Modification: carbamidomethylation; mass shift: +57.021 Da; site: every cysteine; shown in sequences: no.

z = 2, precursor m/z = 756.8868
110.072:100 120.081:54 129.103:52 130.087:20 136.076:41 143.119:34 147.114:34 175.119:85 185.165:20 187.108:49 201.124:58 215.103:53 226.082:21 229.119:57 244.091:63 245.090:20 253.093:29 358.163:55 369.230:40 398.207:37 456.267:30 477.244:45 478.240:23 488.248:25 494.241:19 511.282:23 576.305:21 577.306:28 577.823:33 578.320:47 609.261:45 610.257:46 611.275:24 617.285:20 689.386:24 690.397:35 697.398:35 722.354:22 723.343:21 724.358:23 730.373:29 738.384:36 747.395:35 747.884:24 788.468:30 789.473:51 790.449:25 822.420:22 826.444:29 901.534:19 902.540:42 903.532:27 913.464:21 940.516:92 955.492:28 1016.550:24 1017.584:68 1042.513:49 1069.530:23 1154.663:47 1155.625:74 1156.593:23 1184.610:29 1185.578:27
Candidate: DLELSEEGALSPPR, probability 99%
Theoretical neutral mass: 1511.7468 Da
Intensity explained: 20%
Bonds covered: 8 of 13
Protein match: Exocyst complex component 3-like protein 2 (EXOC3L2, Q2M3D2)
Location: 735-748
Organism: Homo sapiens
Precursor neutral mass: 1511.759 Da
Residues the ladder does not order: D1-L2, G8-S11
Marked peaks: 175.119 y1; 201.124 a2; 229.119 b2; 358.163 b3; 1042.513 y10; 369.230 y3; 697.398 y7; 826.444 y8; 955.492 y9; 747.884 precursor-H2O 2+; 478.240 y9 2+

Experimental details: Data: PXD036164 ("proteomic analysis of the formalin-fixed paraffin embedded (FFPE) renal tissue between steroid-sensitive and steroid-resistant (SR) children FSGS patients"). Sample source (organism): Homo sapiens. Digest: trypsin. The mass spectrometer used was Q Exactive HF, with HCD as the fragmentation method.